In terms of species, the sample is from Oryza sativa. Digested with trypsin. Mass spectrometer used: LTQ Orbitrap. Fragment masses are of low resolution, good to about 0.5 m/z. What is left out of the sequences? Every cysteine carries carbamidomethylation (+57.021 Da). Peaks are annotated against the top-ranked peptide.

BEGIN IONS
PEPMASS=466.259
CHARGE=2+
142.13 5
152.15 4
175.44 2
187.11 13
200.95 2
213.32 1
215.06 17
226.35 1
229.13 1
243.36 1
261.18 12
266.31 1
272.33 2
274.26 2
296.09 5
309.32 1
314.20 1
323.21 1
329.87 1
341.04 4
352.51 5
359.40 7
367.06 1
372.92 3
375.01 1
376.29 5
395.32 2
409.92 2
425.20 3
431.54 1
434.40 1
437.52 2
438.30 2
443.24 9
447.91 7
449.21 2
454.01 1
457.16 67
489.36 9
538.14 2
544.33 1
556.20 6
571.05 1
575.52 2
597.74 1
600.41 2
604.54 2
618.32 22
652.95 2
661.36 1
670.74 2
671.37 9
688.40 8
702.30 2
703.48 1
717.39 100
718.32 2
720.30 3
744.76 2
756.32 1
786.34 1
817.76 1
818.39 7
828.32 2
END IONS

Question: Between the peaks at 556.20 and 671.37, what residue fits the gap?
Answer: The gap is 115.17, which matches aspartate (D), residue mass 115.03.

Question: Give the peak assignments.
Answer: 187.11 is a2; 215.06 is b2; 261.18 is y2; 296.09 is b3-H2O; 359.40 is y6++; 376.29 is y3; 409.92 is y7++; 425.20 is b4-H2O; 443.24 is b4; 457.16 is precursor-H2O++; 489.36 is y4; 556.20 is b5; 618.32 is y5; 671.37 is b6; 717.39 is y6; 718.32 is y6 M+1; 818.39 is y7

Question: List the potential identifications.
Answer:
1) LTVELDNK (confident, 99%)

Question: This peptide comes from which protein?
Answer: Eukaryotic translation initiation factor (Os02g0595800, A0A0P0VL58), residues 435 to 442; number of other genes with the same peptide: 1.

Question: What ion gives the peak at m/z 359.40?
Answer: m/z 359.40 corresponds to y6++, i.e. the last 6 residues (VELDNK), charge 2+.

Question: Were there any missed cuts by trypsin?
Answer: Missed cleavages: none.

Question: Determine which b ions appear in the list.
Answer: b2, b4, b5 and b6.